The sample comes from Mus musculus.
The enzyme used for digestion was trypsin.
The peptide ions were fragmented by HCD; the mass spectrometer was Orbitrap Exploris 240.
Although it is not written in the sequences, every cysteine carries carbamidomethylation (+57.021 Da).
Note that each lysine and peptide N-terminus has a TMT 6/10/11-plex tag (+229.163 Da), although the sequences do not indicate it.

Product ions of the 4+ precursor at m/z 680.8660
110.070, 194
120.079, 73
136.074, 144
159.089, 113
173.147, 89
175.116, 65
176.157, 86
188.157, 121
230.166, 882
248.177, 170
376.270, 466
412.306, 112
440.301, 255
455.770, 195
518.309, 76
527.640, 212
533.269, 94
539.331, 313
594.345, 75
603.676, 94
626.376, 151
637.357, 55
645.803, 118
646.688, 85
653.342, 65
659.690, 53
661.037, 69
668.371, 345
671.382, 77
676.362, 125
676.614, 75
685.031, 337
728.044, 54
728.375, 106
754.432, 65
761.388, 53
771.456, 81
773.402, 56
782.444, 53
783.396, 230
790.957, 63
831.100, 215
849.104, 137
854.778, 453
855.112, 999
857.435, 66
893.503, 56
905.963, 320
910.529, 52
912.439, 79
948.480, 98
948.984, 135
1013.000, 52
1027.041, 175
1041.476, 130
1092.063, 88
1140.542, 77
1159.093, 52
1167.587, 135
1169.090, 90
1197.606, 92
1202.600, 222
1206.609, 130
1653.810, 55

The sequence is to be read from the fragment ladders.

Precursor (4+) at m/z 680.8660: neutral mass 2719.435 Da.

y series, read from the C-terminus, beginning at water plus a proton (19.018):
y1 376.270: +357.252 = K(+229.16)
y2 539.331: +163.061 = Y
y3 668.371: +129.040 = E
y4 783.396: +115.025 = D
y5 912.439: +129.043 = E
y6 1041.476: +129.037 = E
y7 1140.542: +99.066 = V
Remaining mass between the last y ion and MH+: 1579.90 = a stretch of undetermined residues

Starting from a proton (1.007), the b series reads from the N-terminus:
b2 440.301: +439.294 = maybe L/I + P, after taking off the terminal +229.16; order not shown
b3 626.376: +186.075 = W
b4 754.432: +128.056 = Q
b5 910.529: +156.097 = R

b 910.529 plus y 1140.542 differs from the neutral mass plus two protons by 670.38 = a stretch of undetermined residues

What the steps support is {439.294}WQR{670.38}VEEDEYK; they leave the rest open.

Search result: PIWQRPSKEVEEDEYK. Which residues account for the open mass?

439.294 = [TMT6plex]-PI (calculated 439.300)
670.38 = PSK[TMT6plex]E (calculated 670.385)
The whole peptide comes to 2719.479 Da, against 2719.435 measured.

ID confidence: 0.99
Annotated peaks: 136.074 immonium Y, 159.089 immonium W, 230.166 tag ion, 376.270 y1, 412.306 a2, 440.301 b2, 455.770 b5++, 527.640 b9+++, 539.331 y2, 603.676 b11+++, 626.376 b3, 646.688 b12+++, 668.371 y3, 671.382 int. PSKE, 676.362 prec-H2O++++, 676.614 prec-NH3++++, 685.031 b13+++, 728.044 b14+++, 728.375 b14+++ iso1, 754.432 b4, 782.444 b9-NH3++, 783.396 y4, 790.957 b9++, 857.435 y10++, 893.503 b5-NH3, 905.963 y11++, 910.529 b5, 912.439 y5, 1027.041 b13++, 1041.476 y6, 1140.542 y7